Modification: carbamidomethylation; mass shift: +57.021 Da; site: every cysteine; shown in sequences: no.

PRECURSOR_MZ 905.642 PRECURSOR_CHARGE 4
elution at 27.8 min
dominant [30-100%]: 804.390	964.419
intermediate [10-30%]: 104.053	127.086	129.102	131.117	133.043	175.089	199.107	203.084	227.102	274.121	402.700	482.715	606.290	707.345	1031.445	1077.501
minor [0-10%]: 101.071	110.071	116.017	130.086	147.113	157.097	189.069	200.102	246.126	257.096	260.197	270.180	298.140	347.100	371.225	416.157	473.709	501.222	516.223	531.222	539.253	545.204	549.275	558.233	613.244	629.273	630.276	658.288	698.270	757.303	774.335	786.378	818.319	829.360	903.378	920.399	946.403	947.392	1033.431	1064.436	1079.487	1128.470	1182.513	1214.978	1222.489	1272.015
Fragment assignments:
* 147.113 = y1 +K
* 260.197 = y2 +L
* 549.275 = y4 +CE
* 606.290 = y5 +G
* 707.345 = y6 +T
* 804.390 = y7 +P
* 402.700 = y7 2+
* 964.419 = y8 +C
* 482.715 = y8 2+
* 1077.501 = y9 +L
* 539.253 = y9 2+
* 203.084 = b2 +AM
* 274.121 = b3 +A
* 531.222 = b5 +QE
* 774.335 = b7 +KD
* 903.378 = b8 +E
* 1031.445 = b9 +Q
* 516.223 = b9 2+
* 629.273 = b11 2+ +PE
* 1064.436 = b20 2+
* 1128.470 = b21 2+ +Q
* 1222.489 = b23 2+ +MG
* 1272.015 = b24 2+ +V
* 129.102 = y1-H2O
* 130.086 = y1-NH3
* 371.225 = y3-H2O
* 786.378 = y7-H2O
* 946.403 = y8-H2O
* 947.392 = y8-NH3
* 473.709 = y8-H2O 2+
* 175.089 = a2
* 246.126 = a3
* 157.097 = internal-GV
* 189.069 = internal-MG
* 199.107 = internal-PT
* 200.102 = internal-AQ
* 227.102 = internal-PE
* 270.180 = internal-GVL
* 298.140 = internal-PEA
* 347.100 = internal-GCE
* 416.157 = internal-CPTG
* 545.204 = internal-PTGCE
* 658.288 = internal-PTGCEL
* 101.071 = imm. Q
* 104.053 = imm. M
* 110.071 = imm. H
* 133.043 = imm. C(cam)
Possible peptides:
- AMAQEKDEQPEAGGCTHASEQMGVLCPTGCELK [99%]
Modifications: only the fixed ones
Formula: C145H235N43O55S5
Explained intensity: 83%
Protein match: Fibrinogen beta chain (LOC106578170, A0A1S3NAJ7)
Location: 77-109
Observed mass: 3618.539 Da
Stretches of unproven order: A1-M2, Q4-E5, K6-D7, P10-E11, A12-E20, M22-G23, C30-E31

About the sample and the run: Sample organism: Salmo salar. Conditions of this sample: material: blood serum. Proteins were proteolysed with trypsin. Setup: Q Exactive, HCD.